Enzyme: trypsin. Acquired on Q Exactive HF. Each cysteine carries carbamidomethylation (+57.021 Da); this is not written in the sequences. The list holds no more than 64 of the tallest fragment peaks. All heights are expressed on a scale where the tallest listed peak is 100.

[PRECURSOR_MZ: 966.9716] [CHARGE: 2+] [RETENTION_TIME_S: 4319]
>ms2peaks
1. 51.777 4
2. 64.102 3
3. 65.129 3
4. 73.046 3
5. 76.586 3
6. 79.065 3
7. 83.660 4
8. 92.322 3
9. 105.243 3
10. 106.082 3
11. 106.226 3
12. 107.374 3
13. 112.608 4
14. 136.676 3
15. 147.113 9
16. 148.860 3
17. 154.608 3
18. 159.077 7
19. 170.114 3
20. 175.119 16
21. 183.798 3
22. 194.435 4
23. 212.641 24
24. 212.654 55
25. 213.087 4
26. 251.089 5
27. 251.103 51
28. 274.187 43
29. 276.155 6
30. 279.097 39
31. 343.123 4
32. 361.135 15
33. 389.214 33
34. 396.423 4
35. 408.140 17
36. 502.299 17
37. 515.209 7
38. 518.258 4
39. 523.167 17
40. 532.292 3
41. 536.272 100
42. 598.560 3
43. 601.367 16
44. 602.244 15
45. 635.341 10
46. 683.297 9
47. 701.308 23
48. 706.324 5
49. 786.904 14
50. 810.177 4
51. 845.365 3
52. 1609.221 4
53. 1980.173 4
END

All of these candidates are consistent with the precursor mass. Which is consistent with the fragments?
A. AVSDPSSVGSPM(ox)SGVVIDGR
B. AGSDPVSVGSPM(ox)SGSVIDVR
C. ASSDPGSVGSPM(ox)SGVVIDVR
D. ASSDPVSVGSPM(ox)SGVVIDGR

Option C, ASSDPGSVGSPM(ox)SGVVIDVR. Counting the matched b and y ions gives 1 for A, 5 for B, 12 for C and 4 for D.

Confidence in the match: 0.99
Matched peaks:
175.119,y1
274.187,y2
389.214,y3
502.299,y4
601.367,y5
786.904,y16(2+)
159.077,b2
361.135,b4
515.209,b6
602.244,b7
701.308,b8
845.365,b10
343.123,b4-18
683.297,b8-18
213.087,int(DP)